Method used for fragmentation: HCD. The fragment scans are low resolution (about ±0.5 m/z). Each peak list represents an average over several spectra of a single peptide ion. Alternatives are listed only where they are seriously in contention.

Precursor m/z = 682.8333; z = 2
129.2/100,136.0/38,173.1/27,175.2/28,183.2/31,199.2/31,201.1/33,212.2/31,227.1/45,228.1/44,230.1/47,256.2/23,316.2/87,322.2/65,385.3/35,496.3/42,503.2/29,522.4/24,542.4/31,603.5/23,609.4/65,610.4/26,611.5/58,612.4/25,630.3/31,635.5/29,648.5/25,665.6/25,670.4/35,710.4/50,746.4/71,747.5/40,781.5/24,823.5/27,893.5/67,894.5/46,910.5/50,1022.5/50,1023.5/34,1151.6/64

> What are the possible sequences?
AASLEFHSAEFR, confident, 99%

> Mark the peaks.
175.2 y1 +R | 322.2 y2 +F | 522.4 y4 +AE | 609.4 y5 +S | 746.4 y6 +H | 893.5 y7 +F | 1022.5 y8 +E | 230.1 b3 +AAS | 212.2 b3-H2O | 610.4 y5 isotope | 747.5 y6 isotope | 894.5 y7 isotope | 1023.5 y8 isotope